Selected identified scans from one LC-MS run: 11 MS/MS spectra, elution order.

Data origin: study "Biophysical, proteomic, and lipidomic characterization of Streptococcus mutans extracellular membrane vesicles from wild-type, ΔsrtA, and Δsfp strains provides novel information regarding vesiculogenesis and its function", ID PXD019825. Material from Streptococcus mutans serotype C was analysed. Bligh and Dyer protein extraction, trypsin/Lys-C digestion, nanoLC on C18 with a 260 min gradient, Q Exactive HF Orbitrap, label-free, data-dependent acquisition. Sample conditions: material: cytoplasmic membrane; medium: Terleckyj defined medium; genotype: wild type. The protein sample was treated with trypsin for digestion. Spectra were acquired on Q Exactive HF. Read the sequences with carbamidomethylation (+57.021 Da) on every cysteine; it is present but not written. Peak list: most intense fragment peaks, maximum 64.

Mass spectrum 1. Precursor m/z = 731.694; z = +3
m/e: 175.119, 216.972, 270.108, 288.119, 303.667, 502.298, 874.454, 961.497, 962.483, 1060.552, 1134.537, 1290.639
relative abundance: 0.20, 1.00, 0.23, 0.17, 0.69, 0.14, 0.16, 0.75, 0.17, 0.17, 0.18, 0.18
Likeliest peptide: ATDVMKETEQVSDEKVLDR
Posterior probability: 90%
Molecular formula: C90H153N25O36S
Explained intensity: 45%
Cleavages seen: 6 of 18
Neutral mass: 2192.060 Da
Marked peaks:
| m/z | ion |
|---|---|
| 175.119 | y1 |
| 270.108 | b3-H2O |
| 288.119 | b3 |
| 502.298 | y4 |
| 874.454 | y7 |
| 961.497 | y8 |
| 1060.552 | y9 |

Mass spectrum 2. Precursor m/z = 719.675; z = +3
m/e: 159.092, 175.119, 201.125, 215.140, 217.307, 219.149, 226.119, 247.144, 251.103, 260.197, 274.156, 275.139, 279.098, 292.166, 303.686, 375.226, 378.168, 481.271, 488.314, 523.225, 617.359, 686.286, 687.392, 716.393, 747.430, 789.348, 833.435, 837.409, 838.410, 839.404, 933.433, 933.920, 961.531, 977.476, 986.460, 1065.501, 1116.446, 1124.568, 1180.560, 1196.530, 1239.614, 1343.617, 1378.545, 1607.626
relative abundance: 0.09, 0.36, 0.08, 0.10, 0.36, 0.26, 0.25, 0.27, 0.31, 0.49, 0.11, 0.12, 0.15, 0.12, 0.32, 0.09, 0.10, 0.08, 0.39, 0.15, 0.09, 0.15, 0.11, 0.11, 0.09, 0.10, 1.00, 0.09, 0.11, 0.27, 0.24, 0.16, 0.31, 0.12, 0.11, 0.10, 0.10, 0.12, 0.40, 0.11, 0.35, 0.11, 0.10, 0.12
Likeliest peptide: KYPNSSHYSVEDFDLDIK
Posterior probability: 90%
Molecular formula: C97H141N23O33
Explained intensity: 27%
Cleavages seen: 6 of 17
Neutral mass: 2156.003 Da
Marked peaks:
| m/z | ion |
|---|---|
| 260.197 | y2 |
| 274.156 | b2-H2O |
| 275.139 | b2-NH3 |
| 292.166 | b2 |
| 375.226 | y3 |
| 488.314 | y4 |
| 523.225 | internal PNSSH |
| 686.286 | internal PNSSHY |
| 933.433 | y16 2+ |
| 1180.560 | y10 |
| 1343.617 | y11 |

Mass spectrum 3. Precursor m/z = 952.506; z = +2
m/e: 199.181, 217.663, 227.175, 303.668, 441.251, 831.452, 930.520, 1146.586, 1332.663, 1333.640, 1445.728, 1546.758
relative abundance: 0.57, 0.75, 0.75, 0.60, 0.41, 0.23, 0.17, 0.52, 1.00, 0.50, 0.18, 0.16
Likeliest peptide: LIMTLGESEVETGQVAVK
Posterior probability: 90%
Molecular formula: C82H142N20O29S
Explained intensity: 69%
Cleavages seen: 7 of 17
Neutral mass: 1902.997 Da
Marked peaks:
| m/z | ion |
|---|---|
| 199.181 | a2 |
| 227.175 | b2 |
| 441.251 | b4-H2O |
| 831.452 | y8 |
| 930.520 | y9 |
| 1146.586 | y11 |
| 1332.663 | y13 |
| 1445.728 | y14 |
| 1546.758 | y15 |

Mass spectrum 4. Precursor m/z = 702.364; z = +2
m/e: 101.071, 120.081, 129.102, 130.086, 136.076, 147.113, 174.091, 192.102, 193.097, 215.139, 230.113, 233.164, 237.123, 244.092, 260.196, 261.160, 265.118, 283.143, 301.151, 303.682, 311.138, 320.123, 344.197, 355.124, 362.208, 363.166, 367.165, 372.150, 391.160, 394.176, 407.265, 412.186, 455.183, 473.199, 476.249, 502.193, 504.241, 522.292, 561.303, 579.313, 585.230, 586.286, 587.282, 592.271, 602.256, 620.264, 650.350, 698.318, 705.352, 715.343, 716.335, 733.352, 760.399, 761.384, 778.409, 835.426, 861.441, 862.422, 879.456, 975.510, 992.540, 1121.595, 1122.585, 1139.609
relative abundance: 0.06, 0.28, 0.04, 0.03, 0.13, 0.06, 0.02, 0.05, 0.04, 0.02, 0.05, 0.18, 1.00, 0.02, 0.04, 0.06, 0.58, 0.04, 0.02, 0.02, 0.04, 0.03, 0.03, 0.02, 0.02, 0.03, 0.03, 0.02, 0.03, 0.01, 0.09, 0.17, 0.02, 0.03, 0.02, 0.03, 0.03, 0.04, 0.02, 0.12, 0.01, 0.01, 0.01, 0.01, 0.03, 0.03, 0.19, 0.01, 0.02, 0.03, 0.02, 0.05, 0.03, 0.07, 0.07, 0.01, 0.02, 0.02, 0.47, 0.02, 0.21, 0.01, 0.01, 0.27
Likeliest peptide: TYFITQAGDFIK
Posterior probability: 99%
Molecular formula: C67H98N14O19
Explained intensity: 89%
Cleavages seen: 10 of 11
Neutral mass: 1402.713 Da
Marked peaks:
| m/z | ion |
|---|---|
| 101.071 | imm Q |
| 120.081 | imm F |
| 129.102 | y1-H2O |
| 130.086 | y1-NH3 |
| 136.076 | imm Y |
| 147.113 | y1 |
| 215.139 | internal IT |
| 230.113 | internal TQ |
| 233.164 | internal FI-CO |
| 237.123 | a2 |
| 244.092 | internal AGD |
| 260.196 | y2 |
| 261.160 | internal FI |
| 265.118 | b2 |
| 283.143 | internal YF-CO |
| 301.151 | internal TQA |
| 311.138 | internal YF |
| 320.123 | internal GDF |
| 344.197 | internal FIT-H2O |
| 362.208 | internal FIT |
| 372.150 | internal QAGD |
| 391.160 | internal AGDF |
| 394.176 | b3-H2O |
| 407.265 | y3 |
| 412.186 | b3 |
| 522.292 | y4 |
| 561.303 | y5-H2O |
| 579.313 | y5 |
| 650.350 | y6 |
| 760.399 | y7-H2O |
| 761.384 | y7-NH3 |
| 778.409 | y7 |
| 861.441 | y8-H2O |
| 862.422 | y8-NH3 |
| 879.456 | y8 |
| 975.510 | y9-NH3 |
| 992.540 | y9 |
| 1121.595 | y10-H2O |
| 1122.585 | y10-NH3 |
| 1139.609 | y10 |

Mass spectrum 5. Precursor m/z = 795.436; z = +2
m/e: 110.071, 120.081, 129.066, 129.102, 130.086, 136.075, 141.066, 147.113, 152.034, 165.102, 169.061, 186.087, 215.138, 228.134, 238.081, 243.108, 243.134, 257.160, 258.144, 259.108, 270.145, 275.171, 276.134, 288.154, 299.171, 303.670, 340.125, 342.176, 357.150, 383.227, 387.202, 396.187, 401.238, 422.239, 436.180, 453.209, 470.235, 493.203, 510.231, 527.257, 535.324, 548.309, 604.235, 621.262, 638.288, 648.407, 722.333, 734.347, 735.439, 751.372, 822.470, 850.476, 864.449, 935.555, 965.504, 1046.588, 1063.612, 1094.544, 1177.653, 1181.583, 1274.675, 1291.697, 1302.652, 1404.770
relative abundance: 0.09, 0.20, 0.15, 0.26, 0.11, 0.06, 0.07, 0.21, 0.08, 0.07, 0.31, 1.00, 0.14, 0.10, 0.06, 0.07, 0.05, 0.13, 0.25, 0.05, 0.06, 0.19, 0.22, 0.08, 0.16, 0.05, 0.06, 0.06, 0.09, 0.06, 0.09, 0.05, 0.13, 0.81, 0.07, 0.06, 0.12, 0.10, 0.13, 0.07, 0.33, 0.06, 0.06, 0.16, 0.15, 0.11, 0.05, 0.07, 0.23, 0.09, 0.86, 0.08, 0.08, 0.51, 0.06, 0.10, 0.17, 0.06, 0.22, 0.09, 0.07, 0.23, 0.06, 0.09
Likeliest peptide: GQLNNQISSLIFQK
Posterior probability: 99%
Molecular formula: C70H116N20O22
Explained intensity: 79%
Cleavages seen: 12 of 13
Neutral mass: 1588.857 Da
Marked peaks:
| m/z | ion |
|---|---|
| 120.081 | imm F |
| 129.102 | y1-H2O |
| 130.086 | y1-NH3 |
| 147.113 | y1 |
| 169.061 | b2-NH3 |
| 186.087 | b2 |
| 228.134 | internal LN |
| 243.108 | internal NQ |
| 257.160 | y2-H2O |
| 258.144 | y2-NH3 |
| 270.145 | internal ISS-H2O |
| 275.171 | y2 |
| 276.134 | internal FQ |
| 288.154 | internal ISS |
| 299.171 | b3 |
| 342.176 | internal LNN |
| 357.150 | internal NNQ |
| 396.187 | b4-NH3 |
| 401.238 | internal ISSL |
| 422.239 | y3 |
| 470.235 | internal QLNN |
| 510.231 | b5-NH3 |
| 527.257 | b5 |
| 535.324 | y4 |
| 638.288 | b6-NH3 |
| 648.407 | y5 |
| 735.439 | y6 |
| 751.372 | b7-NH3 |
| 822.470 | y7 |
| 935.555 | y8 |
| 1046.588 | y9-NH3 |
| 1063.612 | y9 |
| 1177.653 | y10 |
| 1274.675 | y11-NH3 |
| 1291.697 | y11 |
| 1404.770 | y12 |
Looks chimeric with: EIFKNDPYKLELIEEHSEDAGGLTIYR, 4+, precursor 795.65. Ions: b2 243.134, y8 850.476, y9 965.504, y10 1094.544, y11 1181.583

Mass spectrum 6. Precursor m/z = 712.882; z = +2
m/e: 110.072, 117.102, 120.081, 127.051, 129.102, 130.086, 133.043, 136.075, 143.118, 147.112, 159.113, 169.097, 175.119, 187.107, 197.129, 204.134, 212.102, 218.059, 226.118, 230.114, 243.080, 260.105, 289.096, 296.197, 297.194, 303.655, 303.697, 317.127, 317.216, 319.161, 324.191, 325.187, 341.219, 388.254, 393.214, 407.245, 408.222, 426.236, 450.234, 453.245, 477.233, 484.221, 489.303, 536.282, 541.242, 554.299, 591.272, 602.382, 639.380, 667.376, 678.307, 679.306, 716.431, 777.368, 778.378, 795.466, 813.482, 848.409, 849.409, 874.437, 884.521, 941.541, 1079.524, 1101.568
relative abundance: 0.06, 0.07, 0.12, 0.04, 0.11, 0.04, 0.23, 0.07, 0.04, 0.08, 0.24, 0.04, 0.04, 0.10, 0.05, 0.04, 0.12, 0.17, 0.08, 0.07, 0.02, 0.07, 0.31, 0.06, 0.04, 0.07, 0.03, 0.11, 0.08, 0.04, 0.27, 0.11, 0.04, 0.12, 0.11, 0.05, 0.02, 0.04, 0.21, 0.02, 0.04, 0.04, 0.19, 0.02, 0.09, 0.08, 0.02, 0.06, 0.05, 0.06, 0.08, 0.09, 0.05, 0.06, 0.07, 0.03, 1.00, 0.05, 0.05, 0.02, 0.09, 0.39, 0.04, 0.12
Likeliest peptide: [Gln->pyro-Glu]-QIVCGAPNITAGIK
Posterior probability: 98%
Molecular formula: C62H105N17O19S
Explained intensity: 67%
Cleavages seen: 10 of 13
Neutral mass: 1423.749 Da
Marked peaks:
| m/z | ion |
|---|---|
| 129.102 | y1-H2O |
| 130.086 | y1-NH3 |
| 133.043 | imm C(cam) |
| 147.112 | y1 |
| 169.097 | internal AP |
| 197.129 | a2 |
| 212.102 | internal PN |
| 218.059 | internal CG |
| 226.118 | internal GAP |
| 230.114 | internal TAG |
| 260.105 | internal VC |
| 289.096 | internal CGA |
| 296.197 | a3 |
| 317.127 | internal VCG |
| 317.216 | y3 |
| 324.191 | b3 |
| 325.187 | internal PNI |
| 388.254 | y4 |
| 407.245 | y8 2+ |
| 426.236 | internal PNIT |
| 484.221 | b4 |
| 489.303 | y5 |
| 541.242 | b5 |
| 602.382 | y6 |
| 716.431 | y7 |
| 795.466 | y8-H2O |
| 813.482 | y8 |
| 884.521 | y9 |
| 941.541 | y10 |
| 1101.568 | y11 |
Looks chimeric with: SVTSGESFFITQAVSNASDGK, 3+, precursor 711.34. Ions: b2 187.107, y2 204.134, y3 319.161, y6 591.272, y7 678.307, y8 777.368, y9 848.409

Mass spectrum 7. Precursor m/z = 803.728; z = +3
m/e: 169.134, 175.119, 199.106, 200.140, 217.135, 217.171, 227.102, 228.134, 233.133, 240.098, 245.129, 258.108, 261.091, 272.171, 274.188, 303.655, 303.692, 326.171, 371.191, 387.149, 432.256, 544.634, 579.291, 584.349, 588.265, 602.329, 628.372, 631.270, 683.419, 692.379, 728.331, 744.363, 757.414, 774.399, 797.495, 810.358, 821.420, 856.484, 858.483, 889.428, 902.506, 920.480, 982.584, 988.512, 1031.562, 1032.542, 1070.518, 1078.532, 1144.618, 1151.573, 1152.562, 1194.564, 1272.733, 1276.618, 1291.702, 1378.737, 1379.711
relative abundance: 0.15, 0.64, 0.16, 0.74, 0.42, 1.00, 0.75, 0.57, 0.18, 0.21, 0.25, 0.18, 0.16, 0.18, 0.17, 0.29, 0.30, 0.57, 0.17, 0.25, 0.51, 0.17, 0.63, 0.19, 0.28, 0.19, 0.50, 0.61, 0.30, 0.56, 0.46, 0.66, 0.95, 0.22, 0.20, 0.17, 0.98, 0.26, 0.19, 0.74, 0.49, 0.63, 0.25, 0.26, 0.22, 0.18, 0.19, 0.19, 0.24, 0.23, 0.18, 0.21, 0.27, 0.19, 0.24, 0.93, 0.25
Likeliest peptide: IMEQEIPEVFDGTVEIM[Oxidation]SVAR
Posterior probability: 90%
Molecular formula: C104H169N25O36S2
Explained intensity: 35%
Cleavages seen: 9 of 20
Neutral mass: 2408.162 Da
Marked peaks:
| m/z | ion |
|---|---|
| 175.119 | y1 |
| 217.135 | a2 |
| 245.129 | b2 |
| 326.171 | internal PEV |
| 371.191 | internal QEI |
| 387.149 | internal EQE |
| 432.256 | y4 |
| 579.291 | y5 |
| 588.265 | internal PEVFD |
| 631.270 | b5 |
| 692.379 | y6 |
| 744.363 | b6 |
| 821.420 | y7 |
| 856.484 | y8-CH4SO |
| 920.480 | y8 |

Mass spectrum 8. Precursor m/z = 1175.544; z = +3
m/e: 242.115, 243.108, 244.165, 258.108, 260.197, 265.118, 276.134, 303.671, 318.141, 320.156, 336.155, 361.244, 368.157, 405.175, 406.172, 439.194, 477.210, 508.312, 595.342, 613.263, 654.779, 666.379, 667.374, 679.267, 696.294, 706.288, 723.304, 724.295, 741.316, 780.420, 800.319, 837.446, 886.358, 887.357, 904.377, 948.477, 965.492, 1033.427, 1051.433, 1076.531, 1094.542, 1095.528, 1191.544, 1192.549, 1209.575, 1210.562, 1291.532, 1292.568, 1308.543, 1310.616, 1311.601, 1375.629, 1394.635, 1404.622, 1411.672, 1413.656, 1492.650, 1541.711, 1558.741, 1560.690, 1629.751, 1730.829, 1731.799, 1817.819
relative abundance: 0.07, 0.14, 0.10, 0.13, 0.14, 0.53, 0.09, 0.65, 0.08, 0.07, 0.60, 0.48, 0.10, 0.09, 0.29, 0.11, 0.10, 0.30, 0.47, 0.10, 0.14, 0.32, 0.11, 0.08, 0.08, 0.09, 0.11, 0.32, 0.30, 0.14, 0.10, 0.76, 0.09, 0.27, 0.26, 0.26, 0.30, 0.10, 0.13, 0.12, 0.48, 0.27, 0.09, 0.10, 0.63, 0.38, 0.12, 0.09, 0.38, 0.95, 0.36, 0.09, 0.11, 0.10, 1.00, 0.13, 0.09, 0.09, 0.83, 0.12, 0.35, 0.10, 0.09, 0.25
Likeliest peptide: TYAYNQYFQELASQSTAFTTDEQGNASFTIK
Posterior probability: 99%
Molecular formula: C157H226N38O55
Explained intensity: 80%
Cleavages seen: 24 of 30
Neutral mass: 3523.610 Da
Marked peaks:
| m/z | ion |
|---|---|
| 243.108 | internal NQ |
| 258.108 | internal QE |
| 260.197 | y2 |
| 265.118 | b2 |
| 276.134 | internal FQ |
| 318.141 | b3-H2O |
| 336.155 | b3 |
| 361.244 | y3 |
| 405.175 | internal FQE |
| 406.172 | internal YNQ |
| 439.194 | internal QYF |
| 477.210 | internal AYNQ |
| 508.312 | y4 |
| 595.342 | y5 |
| 613.263 | b5 |
| 666.379 | y6 |
| 723.304 | b6-H2O |
| 724.295 | b6-NH3 |
| 741.316 | b6 |
| 780.420 | y7 |
| 837.446 | y8 |
| 886.358 | b7-H2O |
| 887.357 | b7-NH3 |
| 904.377 | b7 |
| 948.477 | y9-NH3 |
| 965.492 | y9 |
| 1033.427 | b8-H2O |
| 1051.433 | b8 |
| 1076.531 | y10-H2O |
| 1094.542 | y10 |
| 1191.544 | y11-H2O |
| 1192.549 | y11-NH3 |
| 1209.575 | y11 |
| 1291.532 | b10-NH3 |
| 1308.543 | b10 |
| 1310.616 | y12 |
| 1394.635 | y13-NH3 |
| 1404.622 | b11-NH3 |
| 1411.672 | y13 |
| 1492.650 | b12 |
| 1541.711 | y14-NH3 |
| 1558.741 | y14 |
| 1629.751 | y15 |
| 1730.829 | y16 |
| 1817.819 | y17 |

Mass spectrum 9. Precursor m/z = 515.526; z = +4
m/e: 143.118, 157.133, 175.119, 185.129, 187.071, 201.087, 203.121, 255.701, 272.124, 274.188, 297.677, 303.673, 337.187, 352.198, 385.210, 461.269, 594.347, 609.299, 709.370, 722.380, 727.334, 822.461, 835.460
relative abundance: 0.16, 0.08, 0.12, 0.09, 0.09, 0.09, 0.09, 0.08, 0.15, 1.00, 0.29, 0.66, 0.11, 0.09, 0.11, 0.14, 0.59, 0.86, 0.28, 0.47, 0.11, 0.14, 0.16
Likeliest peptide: AVDNVNNIIAEALIGYDVR
Posterior probability: 90%
Molecular formula: C90H147N25O30
Explained intensity: 57%
Cleavages seen: 6 of 18
Neutral mass: 2058.075 Da
Marked peaks:
| m/z | ion |
|---|---|
| 143.118 | a2 |
| 157.133 | internal IA-CO |
| 175.119 | y1 |
| 185.129 | internal IA |
| 201.087 | internal AE |
| 272.124 | internal AEA |
| 274.188 | y2 |
| 385.210 | internal IAEA |
| 609.299 | y5 |
| 722.380 | y6 |
| 727.334 | b7 |
| 835.460 | y7 |

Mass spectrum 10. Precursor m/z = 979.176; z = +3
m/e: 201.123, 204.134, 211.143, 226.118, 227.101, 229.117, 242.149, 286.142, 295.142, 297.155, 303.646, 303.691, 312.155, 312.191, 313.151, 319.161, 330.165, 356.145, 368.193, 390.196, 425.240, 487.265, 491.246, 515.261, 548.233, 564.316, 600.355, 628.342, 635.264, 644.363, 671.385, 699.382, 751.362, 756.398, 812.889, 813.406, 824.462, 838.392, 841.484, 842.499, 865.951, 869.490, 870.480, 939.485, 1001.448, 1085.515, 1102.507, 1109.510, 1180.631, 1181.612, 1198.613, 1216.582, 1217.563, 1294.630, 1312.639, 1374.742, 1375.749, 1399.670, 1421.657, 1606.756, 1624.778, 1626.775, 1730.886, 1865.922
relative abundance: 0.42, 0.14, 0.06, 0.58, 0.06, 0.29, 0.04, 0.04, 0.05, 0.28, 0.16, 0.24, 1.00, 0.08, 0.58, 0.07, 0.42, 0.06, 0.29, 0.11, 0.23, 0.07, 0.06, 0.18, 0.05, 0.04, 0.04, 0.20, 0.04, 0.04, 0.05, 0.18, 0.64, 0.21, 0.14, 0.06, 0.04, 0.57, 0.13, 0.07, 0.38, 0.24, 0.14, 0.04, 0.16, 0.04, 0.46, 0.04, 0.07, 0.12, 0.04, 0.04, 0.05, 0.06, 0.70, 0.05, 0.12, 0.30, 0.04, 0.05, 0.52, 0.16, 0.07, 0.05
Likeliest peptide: DLTIPQAAFLAGLPQSPITYSPYTADGK
Posterior probability: 99%
Molecular formula: C135H207N31O42
Explained intensity: 76%
Cleavages seen: 15 of 27
Neutral mass: 2934.506 Da
Marked peaks:
| m/z | ion |
|---|---|
| 201.123 | a2 |
| 204.134 | y2 |
| 211.143 | internal IP |
| 226.118 | internal PQ |
| 229.117 | b2 |
| 242.149 | internal LAG |
| 295.142 | internal PQS-H2O |
| 297.155 | internal PQA |
| 312.155 | b3-H2O |
| 312.191 | internal TIP |
| 313.151 | internal PQS |
| 319.161 | y3 |
| 330.165 | b3 |
| 368.193 | internal PQAA |
| 390.196 | y4 |
| 425.240 | b4-H2O |
| 491.246 | y5 |
| 515.261 | internal PQAAF |
| 548.233 | internal PYTAD |
| 628.342 | internal PQAAFL |
| 751.362 | y7 |
| 812.889 | y15 2+ |
| 838.392 | y8 |
| 939.485 | b9-H2O |
| 1001.448 | y9 |
| 1102.507 | y10 |
| 1180.631 | b12-H2O |
| 1181.612 | b12-NH3 |
| 1198.613 | y23 2+ |
| 1294.630 | y12-H2O |
| 1312.639 | y12 |
| 1399.670 | y13 |
| 1606.756 | y15-H2O |
| 1624.778 | y15 |
| 1865.922 | y18 |

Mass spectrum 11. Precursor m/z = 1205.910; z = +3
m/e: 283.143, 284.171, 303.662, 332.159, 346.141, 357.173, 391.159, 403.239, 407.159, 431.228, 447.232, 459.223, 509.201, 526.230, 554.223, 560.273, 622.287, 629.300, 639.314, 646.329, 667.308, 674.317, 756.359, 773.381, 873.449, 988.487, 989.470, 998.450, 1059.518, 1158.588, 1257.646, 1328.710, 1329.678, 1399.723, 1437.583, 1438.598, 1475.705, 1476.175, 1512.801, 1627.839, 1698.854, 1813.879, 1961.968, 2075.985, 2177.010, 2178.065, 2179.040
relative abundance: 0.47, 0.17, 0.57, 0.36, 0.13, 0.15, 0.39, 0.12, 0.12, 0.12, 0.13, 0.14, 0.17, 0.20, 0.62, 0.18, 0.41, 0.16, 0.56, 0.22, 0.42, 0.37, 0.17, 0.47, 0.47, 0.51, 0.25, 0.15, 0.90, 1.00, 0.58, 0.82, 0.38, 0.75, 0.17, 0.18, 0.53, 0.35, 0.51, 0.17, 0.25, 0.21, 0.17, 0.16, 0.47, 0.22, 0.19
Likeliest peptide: YFGGEIPAYVENVTDFDADLAAVVADNLAQYHK
Posterior probability: 99%
Molecular formula: C165H239N39O53
Explained intensity: 67%
Cleavages seen: 19 of 32
Neutral mass: 3614.708 Da
Marked peaks:
| m/z | ion |
|---|---|
| 283.143 | a2 |
| 284.171 | y2 |
| 332.159 | internal PAY |
| 357.173 | internal GGEI |
| 391.159 | internal FGGE |
| 431.228 | internal PAYV |
| 447.232 | y3 |
| 526.230 | a5 |
| 554.223 | b5 |
| 629.300 | y5-NH3 |
| 639.314 | a6 |
| 646.329 | y5 |
| 667.308 | b6 |
| 873.449 | y7 |
| 988.487 | y8 |
| 998.450 | b9 |
| 1059.518 | y9 |
| 1158.588 | y10 |
| 1257.646 | y11 |
| 1328.710 | y12 |
| 1399.723 | y13 |
| 1512.801 | y14 |
| 1627.839 | y15 |
| 1698.854 | y16 |
| 1813.879 | y17 |
| 2075.985 | y19 |
| 2177.010 | y20 |